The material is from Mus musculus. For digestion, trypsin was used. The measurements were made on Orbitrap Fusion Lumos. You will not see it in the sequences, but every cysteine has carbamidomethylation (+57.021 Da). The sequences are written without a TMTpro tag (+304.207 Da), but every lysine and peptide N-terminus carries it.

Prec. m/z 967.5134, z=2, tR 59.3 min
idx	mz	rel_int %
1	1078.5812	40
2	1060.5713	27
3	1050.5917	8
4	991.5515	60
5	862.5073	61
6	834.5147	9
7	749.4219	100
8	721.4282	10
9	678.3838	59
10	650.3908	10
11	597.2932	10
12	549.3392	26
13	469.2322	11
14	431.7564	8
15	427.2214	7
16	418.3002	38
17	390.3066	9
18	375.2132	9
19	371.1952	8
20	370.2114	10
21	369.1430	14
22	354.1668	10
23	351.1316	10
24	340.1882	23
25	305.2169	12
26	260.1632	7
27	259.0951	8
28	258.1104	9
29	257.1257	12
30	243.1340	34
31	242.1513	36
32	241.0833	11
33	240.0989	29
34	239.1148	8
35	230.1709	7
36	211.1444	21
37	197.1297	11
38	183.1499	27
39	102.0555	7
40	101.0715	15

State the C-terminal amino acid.
Residue: leucine or isoleucine (L/I).

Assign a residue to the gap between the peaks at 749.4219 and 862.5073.
Taking the difference yields 113.0854, in agreement with leucine or isoleucine (L/I), residue mass 113.0841.

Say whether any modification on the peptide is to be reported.
Nope.

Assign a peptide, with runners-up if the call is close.
LMEALESPLEEQQI - secure

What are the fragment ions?
749.4219: b4 | 862.5073: b5 | 991.5515: b6 | 678.3838: b3 | 1078.5812: b7 | 418.3002: b1 | 242.1513: y2-H2O | 243.1340: y2-NH3 | 240.0989: internal EQ-H2O | 1060.5713: b7-H2O | 183.1499: internal PL-CO | 549.3392: b2 | 340.1882: internal PLE | 211.1444: internal PL | 101.0715: imm Q | 257.1257: internal QQ | 305.2169: tag ion | 469.2322: internal PLEE | 241.0833: internal EE-H2O | 370.2114: y3-H2O | 650.3908: a3 | 597.2932: internal PLEEQ | 721.4282: a4 | 258.1104: internal EQ | 834.5147: a5 | 390.3066: a1 | 1050.5917: a7 | 371.1952: y3-NH3 | 259.0951: internal EE | 260.1632: y2 | 102.0555: imm E | 427.2214: internal LESP